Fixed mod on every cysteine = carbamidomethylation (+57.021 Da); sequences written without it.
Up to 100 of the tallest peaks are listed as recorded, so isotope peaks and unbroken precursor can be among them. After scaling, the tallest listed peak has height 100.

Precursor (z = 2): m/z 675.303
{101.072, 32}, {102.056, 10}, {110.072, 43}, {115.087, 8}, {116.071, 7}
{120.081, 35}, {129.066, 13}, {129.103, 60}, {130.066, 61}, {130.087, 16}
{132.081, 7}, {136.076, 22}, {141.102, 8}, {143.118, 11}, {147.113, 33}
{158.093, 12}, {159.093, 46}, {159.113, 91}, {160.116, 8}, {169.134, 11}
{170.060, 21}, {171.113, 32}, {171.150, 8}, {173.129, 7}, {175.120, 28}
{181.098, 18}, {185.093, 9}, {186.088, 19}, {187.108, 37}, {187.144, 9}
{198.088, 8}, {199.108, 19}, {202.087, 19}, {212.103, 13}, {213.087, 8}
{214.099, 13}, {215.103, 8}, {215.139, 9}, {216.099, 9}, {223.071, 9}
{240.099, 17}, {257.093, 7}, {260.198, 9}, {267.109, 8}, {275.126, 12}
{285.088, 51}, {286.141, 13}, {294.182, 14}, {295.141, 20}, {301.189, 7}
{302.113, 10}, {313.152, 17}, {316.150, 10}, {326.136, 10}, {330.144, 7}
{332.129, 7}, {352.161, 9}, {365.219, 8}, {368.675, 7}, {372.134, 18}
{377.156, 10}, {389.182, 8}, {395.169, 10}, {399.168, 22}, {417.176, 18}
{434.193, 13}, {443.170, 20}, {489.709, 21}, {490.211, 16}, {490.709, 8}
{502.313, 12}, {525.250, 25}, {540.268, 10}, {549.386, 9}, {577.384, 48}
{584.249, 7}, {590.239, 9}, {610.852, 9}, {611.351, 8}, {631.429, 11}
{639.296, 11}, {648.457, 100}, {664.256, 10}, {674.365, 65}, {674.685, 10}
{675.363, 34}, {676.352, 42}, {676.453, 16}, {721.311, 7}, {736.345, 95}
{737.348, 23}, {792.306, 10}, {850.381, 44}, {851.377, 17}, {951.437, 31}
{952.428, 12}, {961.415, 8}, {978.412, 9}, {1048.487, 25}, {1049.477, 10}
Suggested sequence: WDPTNPNCAFK (prob. 99%)
Mods: only the fixed ones; Cleavages seen: 9 of 10; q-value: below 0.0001; Protein match: Nucleoporin Nup44 (NCU02473, Q7SG91); Observed mass: 1348.591 Da
Marked peaks: 147.113 y1, 294.182 y2, 365.219 y3, 525.250 y4, 639.296 y5, 736.345 y6, 368.675 y6++, 850.381 y7, 951.437 y8, 1048.487 y9, 302.113 b2, 399.168 b3, 129.103 y1-H2O, 130.087 y1-NH3, 295.141 internal-PTN-H2O, 313.152 internal-PTN, 372.134 internal-PNC, 443.170 internal-PNCA, 590.239 internal-PNCAF, 120.081 immonium F, 159.093 immonium W, 737.348 y6 isotope, 851.377 y7 isotope

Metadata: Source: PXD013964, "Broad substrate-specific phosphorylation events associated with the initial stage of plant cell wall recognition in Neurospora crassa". The sample originates from Neurospora crassa. Experimental condition: strain: FGSC 2489; genotype: wild type; medium: Vogel's salts, pre-grown on 2% sucrose; treatment: cellobiose; dose: 0.5%; time: 2 minute. The protease used was trypsin. Note that the instrument was Q Exactive.